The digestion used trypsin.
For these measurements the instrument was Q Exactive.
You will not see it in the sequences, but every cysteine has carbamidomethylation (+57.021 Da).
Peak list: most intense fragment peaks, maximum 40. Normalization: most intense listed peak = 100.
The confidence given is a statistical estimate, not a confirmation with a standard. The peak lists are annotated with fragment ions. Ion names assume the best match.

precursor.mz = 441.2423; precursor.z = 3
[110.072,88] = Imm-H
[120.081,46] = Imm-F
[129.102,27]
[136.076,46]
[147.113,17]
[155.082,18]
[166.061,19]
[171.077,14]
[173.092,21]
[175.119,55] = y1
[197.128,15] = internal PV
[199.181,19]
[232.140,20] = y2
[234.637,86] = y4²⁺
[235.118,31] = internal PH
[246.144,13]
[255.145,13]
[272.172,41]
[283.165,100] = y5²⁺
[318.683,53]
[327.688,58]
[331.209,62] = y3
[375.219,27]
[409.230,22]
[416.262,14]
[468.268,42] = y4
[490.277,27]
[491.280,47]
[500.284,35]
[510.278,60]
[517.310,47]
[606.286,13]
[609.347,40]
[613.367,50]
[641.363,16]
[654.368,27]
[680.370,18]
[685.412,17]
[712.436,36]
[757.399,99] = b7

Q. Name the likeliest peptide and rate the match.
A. {"AFRPVADPHVGR": "confident, 99%"}
Likely co-fragmented peptide: TREILVVTHPR (3+), giving y2 272.172, y3 409.230, b4 500.284, y4 510.278, y5 609.347, b5 613.367, b6 712.436